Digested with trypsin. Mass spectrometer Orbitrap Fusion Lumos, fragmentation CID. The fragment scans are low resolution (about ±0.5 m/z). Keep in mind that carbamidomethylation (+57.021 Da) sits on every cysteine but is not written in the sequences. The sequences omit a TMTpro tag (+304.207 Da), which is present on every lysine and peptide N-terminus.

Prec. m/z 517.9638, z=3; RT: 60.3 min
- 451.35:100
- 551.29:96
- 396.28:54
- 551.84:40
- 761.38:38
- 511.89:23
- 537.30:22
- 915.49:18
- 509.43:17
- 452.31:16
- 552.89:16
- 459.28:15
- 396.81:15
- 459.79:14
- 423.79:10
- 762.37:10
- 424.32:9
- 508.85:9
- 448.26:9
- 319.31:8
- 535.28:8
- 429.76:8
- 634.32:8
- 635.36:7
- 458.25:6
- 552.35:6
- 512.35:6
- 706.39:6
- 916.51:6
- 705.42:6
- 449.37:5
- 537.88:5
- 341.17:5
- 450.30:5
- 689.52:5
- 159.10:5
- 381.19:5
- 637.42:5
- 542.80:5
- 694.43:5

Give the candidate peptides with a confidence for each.
  LNNDPGWK	confident

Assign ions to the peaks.
imm(W) at 159.10 | y2(2+) at 319.31 | b4(2+) at 381.19 | y4(2+) at 396.28 | b5(2+) at 429.76 | y1 at 451.35 | y1 M+1 at 452.31 | b6(2+) at 458.25 | b7(2+) at 551.29 | y2 at 637.42 | y3 at 694.43 | b4 at 761.38 | b4 M+1 at 762.37 | b6 at 915.49 | b6 M+1 at 916.51

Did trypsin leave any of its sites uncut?
No, none.

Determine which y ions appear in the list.
y1, y2, y3 and y4.